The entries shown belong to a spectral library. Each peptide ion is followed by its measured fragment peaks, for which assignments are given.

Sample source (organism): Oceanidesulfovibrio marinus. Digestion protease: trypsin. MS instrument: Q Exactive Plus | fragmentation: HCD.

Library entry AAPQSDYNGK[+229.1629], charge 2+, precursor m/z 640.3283
[101.071,3.3] [imm. Q]; [101.383,2.8]; [101.386,1.7]; [110.072,13.5]; [112.087,2.8]; [113.071,1.4]; [115.082,1.7]; [115.087,24.0] [a2]; [136.076,6.7] [imm. Y]; [143.082,2.5] [b2];
[153.110,2.9]; [156.114,1.6]; [156.120,3.5]; [157.061,1.8]; [157.117,2.3]; [167.081,1.6]; [175.119,7.3]; [178.054,1.8]; [198.115,1.7]; [198.124,19.1] [internal PQ-CO];
[215.114,1.5]; [221.238,10.0]; [226.118,89.3] [internal PQ]; [226.129,1.5]; [230.170,7.8] [intact tag]; [232.140,30.5]; [240.134,1.8] [b3]; [243.144,2.0]; [248.180,2.1]; [257.160,1.9];
[278.112,1.8] [internal YN]; [295.139,3.3] [internal PQS-H2O]; [296.123,2.3]; [301.670,1.8]; [303.177,8.2]; [313.150,17.7] [internal PQS]; [331.124,2.7] [internal QSD]; [338.168,1.6]; [349.032,2.9]; [355.704,1.8];
[358.227,1.5]; [368.192,2.0] [b4]; [376.275,11.0] [y1]; [410.166,4.8]; [411.149,2.1]; [428.177,27.0] [internal PQSD]; [432.295,2.2]; [433.297,44.1] [y2]; [451.417,1.4]; [502.235,1.5];
[511.757,6.9] [y7-H2O++]; [520.764,3.1] [y7++]; [530.311,5.0] [y3-NH3]; [531.259,2.0]; [531.759,3.3]; [532.247,4.9]; [535.971,2.1]; [546.336,1.8]; [547.340,39.2] [y3]; [551.772,12.6];
[560.004,2.1]; [560.286,14.0] [y8-H2O++]; [560.778,26.3] [y8-NH3++]; [563.245,5.5]; [568.788,3.3]; [569.290,100.0] [y8++]; [569.344,2.3]; [574.211,1.7]; [591.239,4.0] [internal PQSDY]; [607.292,10.7];
[609.773,3.3]; [617.781,1.7]; [622.830,1.9]; [630.786,3.7]; [631.279,1.8]; [631.334,1.5]; [631.839,11.6]; [642.253,1.6]; [672.287,5.6]; [690.316,3.9];
[693.377,2.7] [y4-NH3]; [705.287,1.5] [internal PQSDYN]; [710.336,2.5]; [710.403,35.7] [y4]; [727.624,1.4]; [738.332,3.4]; [801.415,1.6]; [825.430,18.8] [y5]; [865.412,2.5]; [875.398,1.6];
[894.451,3.2] [y6-H2O]; [895.435,3.9] [y6-NH3]; [911.464,2.3]; [912.358,1.6]; [912.463,58.7] [y6]; [1023.496,5.3] [y7-NH3]; [1040.519,5.3] [y7]; [1047.444,5.9]; [1049.458,1.7]; [1137.572,2.7] [y8]
Match confidence: 0.99

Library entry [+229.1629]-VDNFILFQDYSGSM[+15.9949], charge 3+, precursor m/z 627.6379
[101.071,3.2] [imm. Q]; [102.055,1.6] [y1-CH4SO]; [103.055,2.1]; [110.071,2.1]; [120.081,100.0] [imm. F]; [133.086,1.4]; [136.076,11.7] [imm. Y]; [149.027,2.2]; [159.091,1.9]; [165.102,3.3];
[166.053,33.4] [y1]; [171.076,4.5]; [175.119,1.8]; [177.102,2.5]; [183.149,4.9]; [189.087,3.6] [y2-CH4SO]; [197.128,2.0]; [198.076,1.9]; [211.144,2.5]; [215.139,2.1];
[226.082,1.7]; [227.066,1.6]; [230.170,10.5] [intact tag]; [233.165,5.2] [internal FI-CO]; [235.075,5.9] [y2-H2O]; [244.093,6.5] [internal QD]; [248.180,3.0]; [251.102,3.5] [internal YS]; [253.085,14.3] [y2]; [261.159,3.2] [internal FI];
[269.113,14.0]; [276.134,6.7] [internal FQ]; [279.097,2.7] [internal DY]; [287.691,1.9]; [292.096,7.3] [y3-H2O]; [310.106,6.8] [y3]; [329.238,2.5] [b1]; [340.186,2.1]; [343.254,2.6]; [353.192,2.0];
[358.178,1.7]; [366.129,1.7] [internal DYS]; [368.181,30.9]; [374.135,1.6]; [376.275,26.3]; [379.128,4.7] [y4-H2O]; [390.130,1.4]; [391.160,8.3] [internal FQD]; [397.138,8.7] [y4]; [407.155,2.1] [internal QDY];
[407.746,1.6]; [409.734,3.1]; [423.769,3.9]; [436.256,3.4]; [444.265,6.4] [b2]; [447.311,1.8]; [473.328,2.5]; [481.264,2.9]; [489.359,8.0]; [504.243,2.0] [internal LFQD];
[504.334,2.3]; [510.294,1.5]; [514.324,1.7]; [526.228,1.4]; [542.195,5.5] [y5-H2O]; [558.308,29.1] [b3]; [560.202,2.3] [y5]; [572.397,2.1]; [574.375,2.4]; [576.392,11.0];
[585.356,2.0]; [599.407,1.4]; [617.364,1.7]; [636.394,2.9]; [647.429,5.9]; [671.391,3.6]; [677.381,13.9] [a4]; [704.378,1.9]; [705.376,53.9] [b4]; [711.423,1.4];
[715.418,4.5]; [716.420,4.6]; [746.386,2.3]; [748.476,5.0]; [782.531,1.6]; [790.469,3.7] [a5]; [814.490,2.3]; [818.460,26.9] [b5]; [841.495,3.8]; [842.499,4.7];
[843.957,3.4]; [846.529,1.4]; [871.508,8.5]; [872.511,9.7]; [931.545,14.2] [b6]; [988.570,2.1]; [989.567,2.4]; [1018.576,3.3]; [1019.580,5.3]; [1078.615,2.2] [b7]
Match confidence: 0.99

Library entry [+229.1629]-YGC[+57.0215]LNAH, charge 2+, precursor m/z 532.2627
[100.087,1.6]; [110.071,58.0] [imm. H]; [112.087,3.5]; [115.087,1.8]; [116.016,1.9]; [133.043,1.7] [imm. C(cam)]; [136.075,2.3] [imm. Y]; [141.102,6.9]; [156.076,100.0] [y1]; [158.092,5.3];
[169.097,10.5]; [169.133,2.1]; [175.119,27.1]; [186.087,2.6]; [197.128,1.8]; [199.107,2.0]; [209.103,5.5] [y2-H2O]; [227.113,18.1] [y2]; [228.134,2.5]; [229.129,3.0];
[230.170,21.0] [intact tag]; [244.140,1.7]; [248.180,2.7]; [255.144,3.1]; [257.124,6.3]; [263.104,4.2]; [272.171,2.7]; [288.202,2.4]; [301.207,1.7]; [303.177,1.9];
[305.646,2.1]; [307.102,3.4]; [321.156,2.5]; [328.197,1.9]; [332.160,2.6]; [338.181,28.6]; [341.156,3.1] [y3]; [343.252,2.1]; [354.217,2.0]; [362.186,2.0];
[365.237,2.2] [a1]; [376.274,5.2]; [386.213,8.3]; [386.747,2.3]; [393.232,5.3] [b1]; [396.699,2.4]; [400.744,4.3]; [430.127,12.3]; [430.283,3.5]; [431.288,10.8];
[437.249,9.4]; [447.221,3.2]; [450.254,3.4] [b2]; [454.728,2.5]; [456.254,2.6]; [458.275,2.3]; [467.280,2.5]; [473.327,1.6]; [473.750,2.2]; [478.287,1.9];
[478.789,71.0]; [499.760,2.9]; [499.794,42.9]; [500.257,10.7]; [500.311,17.1]; [500.759,18.0]; [501.753,1.6]; [503.276,3.3]; [510.986,22.1]; [511.320,13.0];
[511.654,3.5]; [519.276,3.2]; [520.253,1.9]; [522.788,4.5]; [523.254,1.9] [precursor-H2O++]; [523.749,12.3] [precursor-NH3++]; [524.243,4.6]; [539.338,1.7]; [543.333,5.0]; [582.289,3.5] [a3];
[598.252,1.9]; [610.284,21.8] [b3]; [614.370,3.7]; [626.244,4.6]; [633.370,5.6]; [679.311,7.0]; [687.413,3.1]; [695.373,4.7] [a4]; [707.427,8.5]; [719.412,1.6];
[723.368,11.3] [b4]; [740.393,3.4]; [783.458,2.7]; [793.349,2.8]; [809.416,4.7] [a5]; [837.411,31.1] [b5]; [880.452,8.8] [a6]; [905.453,2.3]; [906.391,1.8]; [908.451,16.2] [b6]
Match confidence: 0.98

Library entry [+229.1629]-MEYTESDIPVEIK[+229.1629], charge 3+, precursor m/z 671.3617
[102.055,12.2] [imm. E]; [110.071,9.8]; [120.081,14.8]; [120.604,3.3]; [136.076,11.5] [imm. Y]; [155.081,6.6]; [159.091,3.6]; [169.133,64.6] [internal PV-CO]; [175.119,9.5]; [197.128,51.4] [internal PV];
[199.071,2.2]; [199.108,3.7]; [201.123,3.6] [internal DI-CO]; [203.066,2.9] [internal SD]; [213.087,6.6] [internal TE-H2O]; [227.102,2.4]; [229.118,4.0] [internal DI]; [230.113,2.9]; [230.170,25.7] [intact tag]; [231.098,4.7] [internal TE];
[240.171,2.4]; [248.180,13.0]; [268.166,3.6]; [298.176,2.1]; [301.207,2.6]; [310.685,6.8]; [314.098,4.2] [internal ESD-H2O]; [326.171,27.9] [internal DIP]; [327.137,3.1]; [329.145,3.3];
[329.238,2.4]; [332.108,2.2] [internal ESD]; [341.144,3.4]; [348.697,4.7]; [354.165,2.9]; [361.209,3.9] [b1]; [368.680,10.1]; [376.275,68.4] [y1]; [377.685,3.8]; [385.172,3.0];
[405.239,2.4]; [407.765,48.8] [y5++]; [411.260,2.5]; [425.202,2.4]; [430.285,3.8]; [433.201,11.7]; [439.254,4.3] [internal IPVE]; [442.206,2.2]; [464.307,2.6] [y6++]; [473.328,6.4];
[489.359,45.7] [y2]; [490.253,14.7] [b2]; [501.323,3.5]; [505.318,3.2]; [514.228,2.3]; [531.296,2.6]; [532.239,3.2]; [556.365,3.1]; [558.290,2.6]; [559.291,33.3];
[561.327,4.9]; [577.321,4.8]; [588.355,4.7]; [600.396,8.7] [y3-H2O]; [604.369,4.7]; [616.318,2.7]; [617.398,2.3]; [618.402,70.8] [y3]; [620.362,2.2]; [625.319,2.7] [a3];
[639.391,6.3]; [640.372,2.3]; [644.381,7.6]; [653.316,17.0] [b3]; [664.322,3.8]; [680.316,2.6]; [705.449,2.9]; [717.372,3.1]; [717.470,24.6] [y4]; [731.400,2.5];
[731.902,2.7]; [736.354,7.5] [b4-H2O]; [754.364,14.4] [b4]; [772.440,4.8]; [773.404,2.3]; [813.520,2.6]; [814.523,75.9] [y5]; [855.405,2.1] [a5]; [860.459,2.3]; [883.405,12.3] [b5];
[901.466,3.6]; [917.459,2.3]; [970.439,3.5] [b6]; [1013.481,2.7]; [1067.449,4.5] [b7-H2O]; [1084.460,3.0]; [1085.465,100.0] [b7]; [1094.545,2.1]; [1170.553,2.3] [a8]; [1198.550,18.2] [b8]
Match confidence: 0.99

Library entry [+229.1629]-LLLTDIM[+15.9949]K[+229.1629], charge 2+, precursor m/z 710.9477
[102.055,1.2]; [110.071,2.9]; [120.081,6.5]; [136.076,5.8]; [159.091,3.2]; [175.119,4.7]; [175.156,1.1]; [176.159,1.5]; [183.149,1.4]; [211.144,1.6];
[230.170,19.3] [intact tag]; [234.123,1.9]; [248.180,3.0]; [257.171,1.2]; [262.118,1.3]; [273.212,2.2]; [300.155,1.1]; [301.244,1.4]; [315.259,4.5] [a1]; [339.051,2.4];
[343.254,12.3] [b1]; [345.196,3.8]; [376.275,12.6] [y1]; [456.338,8.1] [b2]; [458.279,1.2]; [459.313,2.3] [y2-CH4SO]; [473.328,2.3]; [474.283,1.7]; [489.358,1.5]; [494.242,2.1];
[513.334,1.3]; [523.309,1.1] [y2]; [530.826,1.9]; [536.306,1.3]; [569.422,5.0] [b3]; [572.397,5.2] [y3-CH4SO]; [587.371,1.1]; [610.412,1.3]; [614.384,1.0]; [636.394,3.0] [y3];
[644.881,3.7]; [646.387,2.3]; [647.333,1.1]; [656.933,3.2]; [670.473,1.9] [b4]; [675.737,3.4]; [676.072,1.9]; [678.445,7.3]; [678.946,100.0] [precursor-CH4SO++]; [684.345,3.8];
[687.425,1.4] [y4-CH4SO]; [701.942,2.4] [precursor-H2O++]; [703.436,2.4]; [785.496,7.0] [b5]; [788.467,3.1] [y5-CH4SO]; [845.412,2.7]; [846.466,1.1]; [852.468,1.8] [y5]; [870.587,3.1] [a6]; [894.990,4.6];
[898.581,2.1] [b6]; [901.556,2.3] [y6-CH4SO]; [916.494,2.0]; [960.439,1.4]; [965.552,1.5] [y6]; [1014.640,2.7] [y7-CH4SO]; [1073.533,1.2]; [1078.634,1.6] [y7]; [1081.585,1.6]; [1100.616,1.4];
[1198.754,1.6]; [1199.760,3.6]; [1202.771,1.7]; [1262.763,1.3]; [1263.762,1.7]
Match confidence: 0.99

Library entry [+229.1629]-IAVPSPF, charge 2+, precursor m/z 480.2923
[102.068,5.8]; [105.070,3.8]; [107.049,8.4]; [107.086,5.7]; [108.044,2.6]; [109.065,11.5]; [110.071,7.7]; [111.044,3.7]; [111.080,4.7]; [113.060,5.5];
[115.057,4.7]; [117.070,3.0]; [119.085,4.0]; [120.080,9.7] [imm. F]; [121.065,7.7]; [123.080,8.5]; [124.080,5.3]; [125.059,3.0]; [125.096,2.7]; [125.107,3.6];
[133.064,4.3]; [133.086,27.0]; [133.101,7.5]; [135.080,6.4]; [135.117,2.4]; [136.075,2.6]; [137.059,5.1]; [137.096,4.8]; [139.075,4.1]; [141.073,6.6];
[141.091,4.6]; [143.085,2.4]; [145.100,2.4]; [146.093,4.9]; [147.080,4.9]; [149.096,2.7]; [151.075,6.2]; [151.111,3.3]; [153.091,2.6]; [155.052,2.3];
[155.088,2.2]; [155.099,2.7]; [159.091,2.6]; [161.096,4.5]; [163.111,2.9]; [165.073,2.4]; [165.090,5.0]; [167.081,8.0]; [167.106,2.2]; [169.068,3.9];
[175.111,2.7]; [175.118,4.0]; [177.091,2.2]; [177.111,6.8]; [177.126,2.7]; [179.106,5.8]; [183.083,3.5]; [183.148,3.0]; [185.091,2.8]; [187.110,2.4];
[193.122,2.6]; [195.075,5.6]; [197.098,4.0]; [211.113,2.2]; [223.063,7.9]; [225.196,3.3]; [230.169,18.8] [intact tag]; [236.139,2.9]; [247.176,22.8]; [250.191,25.4];
[255.174,2.1]; [263.122,3.3]; [263.138,100.0] [y2]; [273.184,2.2]; [281.124,5.9]; [299.060,6.7]; [299.135,9.1]; [301.666,5.2]; [315.258,4.7] [a1]; [343.253,12.7] [b1];
[347.202,4.0]; [350.170,2.2] [y3]; [360.154,6.1]; [372.085,2.9]; [374.748,3.4]; [376.274,5.7]; [386.293,2.5] [a2]; [414.290,33.8] [b2]; [462.315,4.5]; [473.325,3.4];
[485.364,5.7] [a3]; [497.831,6.2]; [512.354,3.2]; [513.359,68.5] [b3]; [595.343,3.6]; [610.409,2.8] [b4]; [669.448,8.9] [a5]; [679.434,13.0] [b5-H2O]; [697.442,23.1] [b5]; [732.447,2.3]
Match confidence: 0.85